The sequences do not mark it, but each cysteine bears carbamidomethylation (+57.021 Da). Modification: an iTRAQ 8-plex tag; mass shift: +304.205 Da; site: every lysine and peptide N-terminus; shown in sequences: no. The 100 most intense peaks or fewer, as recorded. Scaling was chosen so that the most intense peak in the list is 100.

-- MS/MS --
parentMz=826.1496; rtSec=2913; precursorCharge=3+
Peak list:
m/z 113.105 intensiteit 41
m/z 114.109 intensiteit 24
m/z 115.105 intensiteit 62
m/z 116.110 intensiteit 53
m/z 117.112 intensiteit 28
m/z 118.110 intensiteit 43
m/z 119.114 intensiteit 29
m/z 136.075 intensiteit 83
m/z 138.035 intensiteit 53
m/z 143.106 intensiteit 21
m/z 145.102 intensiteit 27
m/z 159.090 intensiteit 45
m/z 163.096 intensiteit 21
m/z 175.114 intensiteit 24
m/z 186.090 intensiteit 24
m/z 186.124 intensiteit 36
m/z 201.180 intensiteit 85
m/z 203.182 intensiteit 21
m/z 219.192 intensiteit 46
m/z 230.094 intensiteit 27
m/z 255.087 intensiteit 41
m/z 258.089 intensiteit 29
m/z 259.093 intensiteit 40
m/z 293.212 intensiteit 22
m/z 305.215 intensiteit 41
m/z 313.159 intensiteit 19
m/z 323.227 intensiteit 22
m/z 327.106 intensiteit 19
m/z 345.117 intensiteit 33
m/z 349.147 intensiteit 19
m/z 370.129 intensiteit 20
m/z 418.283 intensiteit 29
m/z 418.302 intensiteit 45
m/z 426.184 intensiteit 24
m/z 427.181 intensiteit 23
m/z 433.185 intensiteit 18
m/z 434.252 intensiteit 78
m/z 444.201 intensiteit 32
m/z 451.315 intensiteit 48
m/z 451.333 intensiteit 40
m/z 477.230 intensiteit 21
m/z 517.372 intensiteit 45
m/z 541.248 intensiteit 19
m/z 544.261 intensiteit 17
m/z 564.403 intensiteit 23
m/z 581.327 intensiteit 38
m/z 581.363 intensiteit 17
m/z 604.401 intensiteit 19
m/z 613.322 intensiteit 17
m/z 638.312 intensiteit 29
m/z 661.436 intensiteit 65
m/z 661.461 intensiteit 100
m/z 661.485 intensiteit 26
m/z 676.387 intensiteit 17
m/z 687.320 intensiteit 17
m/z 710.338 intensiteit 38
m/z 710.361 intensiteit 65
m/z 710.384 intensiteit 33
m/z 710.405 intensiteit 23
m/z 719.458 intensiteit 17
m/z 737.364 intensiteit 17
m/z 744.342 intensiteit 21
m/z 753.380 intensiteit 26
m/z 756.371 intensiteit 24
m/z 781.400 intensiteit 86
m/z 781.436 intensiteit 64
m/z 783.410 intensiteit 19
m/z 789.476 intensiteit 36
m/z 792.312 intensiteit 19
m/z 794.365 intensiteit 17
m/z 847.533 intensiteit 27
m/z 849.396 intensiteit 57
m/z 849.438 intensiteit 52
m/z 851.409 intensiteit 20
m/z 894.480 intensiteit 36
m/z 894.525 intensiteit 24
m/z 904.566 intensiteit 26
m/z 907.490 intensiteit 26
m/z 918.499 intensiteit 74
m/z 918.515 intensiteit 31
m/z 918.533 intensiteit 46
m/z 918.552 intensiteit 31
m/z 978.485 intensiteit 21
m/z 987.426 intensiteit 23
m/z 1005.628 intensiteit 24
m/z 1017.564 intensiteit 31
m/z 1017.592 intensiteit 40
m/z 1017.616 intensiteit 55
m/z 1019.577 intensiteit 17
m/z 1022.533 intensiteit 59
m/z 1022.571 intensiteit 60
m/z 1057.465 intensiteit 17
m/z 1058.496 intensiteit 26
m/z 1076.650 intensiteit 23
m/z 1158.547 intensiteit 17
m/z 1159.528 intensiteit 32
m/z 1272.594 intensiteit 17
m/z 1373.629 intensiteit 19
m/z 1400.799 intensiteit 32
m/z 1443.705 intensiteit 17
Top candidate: IVSNAEVIGNVATGWPIK
Estimated confidence: very strong, 99%
Not ruled out: none
Matched peaks: y1 451.32; y2 564.40; y3 661.46; y4 847.53; y5 904.57; y7 1076.65; b1 418.30; b2 517.37; b3 604.40; b5 789.48; b6 918.52; b7 1017.59; b11 1400.80; W immonium 159.09; cleaved tag 305.22; tag reporter 113.11; tag reporter 114.11; tag reporter 115.11; tag reporter 116.11; tag reporter 117.11; tag reporter 118.11; tag reporter 119.11

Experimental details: This sample is of Arachis hypogaea origin. Recorded for this sample: run type: fraction series; material: shell; extract: high-pH reversed-phase peptide fraction; itraq channels: mixed treatment conditions. The digestion used trypsin. Note that the instrument was TripleTOF 5600.